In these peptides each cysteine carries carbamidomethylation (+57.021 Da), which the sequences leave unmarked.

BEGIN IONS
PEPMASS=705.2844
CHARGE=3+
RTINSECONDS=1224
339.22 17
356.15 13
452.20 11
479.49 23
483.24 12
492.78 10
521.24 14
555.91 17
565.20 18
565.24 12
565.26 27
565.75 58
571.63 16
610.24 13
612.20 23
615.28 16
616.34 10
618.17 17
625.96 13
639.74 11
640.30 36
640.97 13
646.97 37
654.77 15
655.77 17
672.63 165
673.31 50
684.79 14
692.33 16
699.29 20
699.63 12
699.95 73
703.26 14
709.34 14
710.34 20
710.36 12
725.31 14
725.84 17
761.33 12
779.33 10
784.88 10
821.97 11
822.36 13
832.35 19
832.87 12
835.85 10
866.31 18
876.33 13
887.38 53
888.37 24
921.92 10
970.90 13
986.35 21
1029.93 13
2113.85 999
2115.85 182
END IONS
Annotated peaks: 483.24 y4 | 709.34 y6 | 876.33 y7 | 565.24 y9^2+ | 832.35 y14^2+ | 970.90 y16^2+ | 761.33 b6 | 703.26 b11^2+ | 639.74 y10-H2O^2+ | 921.92 y16-H3PO4^2+ | 887.38 b8-H3PO4 | 835.85 b14-H3PO4^2+ | 672.63 parent-H3PO4^3+ | 699.29 parent-H2O^3+ | 2113.85 parent
Candidate: [+42.0106]-MNYPGRGS[+79.9663]PRS[+79.9663]PEHNGR
Posterior probability: 0.99
Modified residues: acetylation on the N-terminus, phosphorylation on S8 and phosphorylation on S11
Matched intensity: 58%
Protein match: Phospholipase DDHD1 (DDHD1, Q8NEL9)
Protein's organism: Homo sapiens
Stretches of unproven order: N2-Y3, P4-R6, G7-S8, P9-R10, P12-E13, H14-R17

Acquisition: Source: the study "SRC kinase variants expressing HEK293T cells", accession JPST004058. Sample source (organism): Homo sapiens. The sample: strain: HEK293T; material: cell lysate; extract: TiO2 phosphopeptide enrichment. The enzyme used for digestion was trypsin.